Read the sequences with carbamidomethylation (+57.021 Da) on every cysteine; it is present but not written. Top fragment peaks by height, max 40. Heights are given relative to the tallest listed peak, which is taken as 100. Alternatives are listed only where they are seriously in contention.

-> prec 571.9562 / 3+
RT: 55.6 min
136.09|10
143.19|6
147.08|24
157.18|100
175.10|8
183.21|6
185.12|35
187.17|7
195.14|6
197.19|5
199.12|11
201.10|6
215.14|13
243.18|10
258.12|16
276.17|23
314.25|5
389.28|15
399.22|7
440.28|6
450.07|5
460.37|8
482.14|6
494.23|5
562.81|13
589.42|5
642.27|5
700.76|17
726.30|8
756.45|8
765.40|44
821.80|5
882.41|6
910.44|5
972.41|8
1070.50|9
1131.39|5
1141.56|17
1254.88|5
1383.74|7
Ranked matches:
* ALEIRPDDSQEAIEK | 99%
Mods: none; Theoretical neutral mass: 1712.8581 Da; Precursor mass error: -6.6 ppm; Bonds covered: 9 of 14; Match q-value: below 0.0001; Organism: Prymnesium parvum; Observed mass: 1712.847 Da; Order not shown by the fragments: I4-R5, P6-D8, S9-Q10, E11-A12
Peak identities: 147.08 is y1, 157.18 is a2, 185.12 is b2, 195.14 is y3++, 258.12 is y2-H2O, 276.17 is y2, 314.25 is b3, 389.28 is y3, 399.22 is a4, 589.42 is y5, 700.76 is y12++, 756.45 is y13-H2O++, 765.40 is y13++, 821.80 is y14++, 910.44 is b8, 1131.39 is y10, 1383.74 is y12-NH3

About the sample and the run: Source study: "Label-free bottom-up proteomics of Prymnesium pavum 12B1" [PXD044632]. The biological material was derived from Prymnesium parvum. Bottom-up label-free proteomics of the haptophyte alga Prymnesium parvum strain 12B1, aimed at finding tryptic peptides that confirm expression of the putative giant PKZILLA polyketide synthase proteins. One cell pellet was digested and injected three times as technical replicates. Recorded for this sample: strain: 12B1; material: lyophilized cell pellet; extract: tryptic peptides (urea/SDS lysate). The protease here was trypsin. Instrument: Orbitrap Fusion; fragmentation: HCD. Low-resolution MS/MS; allow 0.5 m/z on fragment masses.